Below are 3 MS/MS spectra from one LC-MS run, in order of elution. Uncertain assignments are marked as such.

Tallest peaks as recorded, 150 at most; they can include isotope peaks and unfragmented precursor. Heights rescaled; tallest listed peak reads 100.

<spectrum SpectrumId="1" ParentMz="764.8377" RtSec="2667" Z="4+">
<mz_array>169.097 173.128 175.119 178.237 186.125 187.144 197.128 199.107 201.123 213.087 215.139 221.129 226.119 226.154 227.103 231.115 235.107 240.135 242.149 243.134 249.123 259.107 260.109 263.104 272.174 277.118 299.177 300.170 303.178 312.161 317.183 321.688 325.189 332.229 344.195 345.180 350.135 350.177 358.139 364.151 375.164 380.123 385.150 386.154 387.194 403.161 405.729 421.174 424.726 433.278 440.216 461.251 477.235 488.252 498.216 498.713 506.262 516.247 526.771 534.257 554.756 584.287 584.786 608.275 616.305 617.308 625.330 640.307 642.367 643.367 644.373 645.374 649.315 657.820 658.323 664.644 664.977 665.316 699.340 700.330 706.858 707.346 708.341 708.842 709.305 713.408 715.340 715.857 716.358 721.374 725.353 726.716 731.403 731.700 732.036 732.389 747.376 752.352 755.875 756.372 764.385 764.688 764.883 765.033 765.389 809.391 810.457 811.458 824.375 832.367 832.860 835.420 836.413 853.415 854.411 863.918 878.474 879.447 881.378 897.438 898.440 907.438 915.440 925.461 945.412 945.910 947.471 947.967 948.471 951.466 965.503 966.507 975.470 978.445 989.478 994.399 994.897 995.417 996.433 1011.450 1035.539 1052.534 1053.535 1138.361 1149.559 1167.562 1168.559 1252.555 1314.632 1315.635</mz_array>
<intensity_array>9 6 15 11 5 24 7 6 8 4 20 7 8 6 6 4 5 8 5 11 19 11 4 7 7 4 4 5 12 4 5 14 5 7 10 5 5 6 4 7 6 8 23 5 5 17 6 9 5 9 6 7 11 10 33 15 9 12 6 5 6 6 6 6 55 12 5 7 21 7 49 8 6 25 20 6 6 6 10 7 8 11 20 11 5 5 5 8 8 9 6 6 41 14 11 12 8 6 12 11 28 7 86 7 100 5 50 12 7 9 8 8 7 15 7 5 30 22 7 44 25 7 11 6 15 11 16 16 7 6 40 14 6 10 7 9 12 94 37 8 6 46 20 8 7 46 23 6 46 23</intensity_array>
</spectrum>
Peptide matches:
1. NGADHLLADAYSGHDGS[Phospho]PEMQPAPQNKR (0.40)
2. NGADHLLADAYS[Phospho]GHDGSPEMQPAPQNKR (0.25)
3. NGADHLLADAY[Phospho]SGHDGSPEMQPAPQNKR (0.25)
Localization is not certain.
Assigned peaks (top candidate): y1 at 175.119 | y5 2+ at 321.688 | b4 at 358.139 | y7 2+ at 405.729 | y8-NH3 2+ at 461.251 | y9-NH3 2+ at 526.771 | b6 at 608.275 | y5-NH3 at 625.330 | y5 at 642.367 | y5 iso1 at 643.367 | y6 at 713.408 | b7 at 721.374 | y7 at 810.457 | y7 iso1 at 811.458 | b17-H3PO4 2+ at 832.367 | b9 at 907.438 | b19-H3PO4 2+ at 945.412 | b19-H3PO4 2+ iso1 at 945.910 | b10 at 978.445 | b19 2+ at 994.399 | b19 2+ iso1 at 994.897 | y9-NH3 at 1052.534 | y9-NH3 iso1 at 1053.535
Further peaks fit a co-eluting peptide: LTFDSSFSPNTGKK (2+, m/z 764.89): b2 at 215.139 | y3 at 332.229 | y4 at 433.278 | b4 at 477.235 | y6 at 644.373 | y7 at 731.403 | y8 at 878.474 | y9 at 965.503 | y11 at 1167.562 | y12 at 1314.632

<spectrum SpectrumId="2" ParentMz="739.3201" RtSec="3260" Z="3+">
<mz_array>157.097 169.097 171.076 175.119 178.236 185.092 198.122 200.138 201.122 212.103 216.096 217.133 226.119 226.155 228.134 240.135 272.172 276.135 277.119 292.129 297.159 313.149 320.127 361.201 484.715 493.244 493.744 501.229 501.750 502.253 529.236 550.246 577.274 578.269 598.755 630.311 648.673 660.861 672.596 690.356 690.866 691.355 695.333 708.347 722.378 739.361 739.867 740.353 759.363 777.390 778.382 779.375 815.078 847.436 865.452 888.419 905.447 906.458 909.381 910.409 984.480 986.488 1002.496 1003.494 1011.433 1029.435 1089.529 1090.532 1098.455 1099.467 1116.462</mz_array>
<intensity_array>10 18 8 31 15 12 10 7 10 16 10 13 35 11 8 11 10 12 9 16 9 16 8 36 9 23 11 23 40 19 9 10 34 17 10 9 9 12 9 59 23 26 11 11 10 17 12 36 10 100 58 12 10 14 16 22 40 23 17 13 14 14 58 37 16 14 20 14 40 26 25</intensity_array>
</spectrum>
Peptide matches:
1. S[Phospho]SYSSQHGGGVSPQSLSEWR (0.30)
2. SS[Phospho]YSSQHGGGVSPQSLSEWR (0.25)
3. SSYS[Phospho]SQHGGGVSPQSLSEWR (0.20)
4. SSYSS[Phospho]QHGGGVSPQSLSEWR (0.15)
Localization is not certain.
Assigned peaks (top candidate): internal-GV at 157.097 | y1 at 175.119 | internal-SP at 185.092 | internal-PQ-CO at 198.122 | internal-SL at 201.122 | internal-SQ at 216.096 | internal-PQ at 226.119 | internal-SPQ at 313.149 | b3-H3PO4 at 320.127 | y2 at 361.201 | y8-NH3 2+ at 493.244 | y8-NH3 2+ iso1 at 493.744 | y8 2+ at 501.750 | y8 2+ iso1 at 502.253 | y4 at 577.274 | y5 at 690.356 | y5 iso1 at 691.355 | y6 at 777.390 | y7-NH3 at 888.419 | y7 at 905.447 | y7 iso1 at 906.458 | y8-H2O at 984.480 | y8 at 1002.496 | y8 iso1 at 1003.494 | b11-H3PO4 at 1029.435 | y9 at 1089.529 | y9 iso1 at 1090.532 | b12-H3PO4 at 1116.462

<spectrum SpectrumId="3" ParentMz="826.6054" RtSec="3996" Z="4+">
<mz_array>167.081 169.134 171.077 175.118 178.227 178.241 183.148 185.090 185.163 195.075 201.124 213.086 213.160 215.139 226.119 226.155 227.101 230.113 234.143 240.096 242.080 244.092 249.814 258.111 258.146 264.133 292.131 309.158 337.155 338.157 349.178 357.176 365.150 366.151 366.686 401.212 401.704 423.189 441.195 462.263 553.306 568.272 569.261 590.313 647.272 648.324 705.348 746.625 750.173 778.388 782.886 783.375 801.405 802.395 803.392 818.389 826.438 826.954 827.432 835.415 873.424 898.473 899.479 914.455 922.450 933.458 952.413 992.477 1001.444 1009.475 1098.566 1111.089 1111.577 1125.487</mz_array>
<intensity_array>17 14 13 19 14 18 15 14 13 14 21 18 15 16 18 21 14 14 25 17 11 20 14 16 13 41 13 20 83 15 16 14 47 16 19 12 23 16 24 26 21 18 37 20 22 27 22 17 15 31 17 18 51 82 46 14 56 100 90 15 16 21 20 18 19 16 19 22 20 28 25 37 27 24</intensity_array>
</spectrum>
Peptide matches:
1. QDITQLEES[Phospho]IRADT[Phospho]PSGDEQEPNGALDSK (0.50)
2. QDITQLEESIRADT[Phospho]PS[Phospho]GDEQEPNGALDSK (0.20)
3. QDITQLEES[Phospho]IRADTPS[Phospho]GDEQEPNGALDSK (0.15)
Localization is not certain.
Assigned peaks (top candidate): y2 at 234.143 | b2 at 244.092 | y5-H2O 2+ at 258.146 | y3 at 349.178 | b3 at 357.176 | y8 2+ at 401.212 | b4-NH3 at 441.195 | y4 at 462.263 | b5-H2O at 568.272 | b5-NH3 at 569.261 | y6 at 590.313 | b11-H3PO4 2+ at 648.324 | y8 at 801.405 | b17-H3PO4 2+ at 952.413

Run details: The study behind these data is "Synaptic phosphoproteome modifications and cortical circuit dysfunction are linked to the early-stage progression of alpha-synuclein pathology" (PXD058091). The sample was taken from Mus musculus. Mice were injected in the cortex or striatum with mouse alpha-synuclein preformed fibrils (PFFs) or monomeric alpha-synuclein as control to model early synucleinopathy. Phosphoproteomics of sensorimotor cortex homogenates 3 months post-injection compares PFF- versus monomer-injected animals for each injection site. Cortex homogenized in ammonium bicarbonate with inhibitors, acetone precipitated, reduced/alkylated (iodoethanol), barocycler trypsin digestion, C18 desalting, PolyMAC phosphopeptide enrichment; nanoLC C18 160-min gradient, Orbitrap Fusion Lumos DDA HCD. Sample conditions: strain: C57; material: sensorimotor cortex homogenate; treatment: alpha-synuclein preformed fibrils; time: 3 months post-injection; extract: phosphopeptide enrichment (PolyMAC). The digest was prepared with trypsin. Instrument: Orbitrap Fusion Lumos; fragmentation: HCD.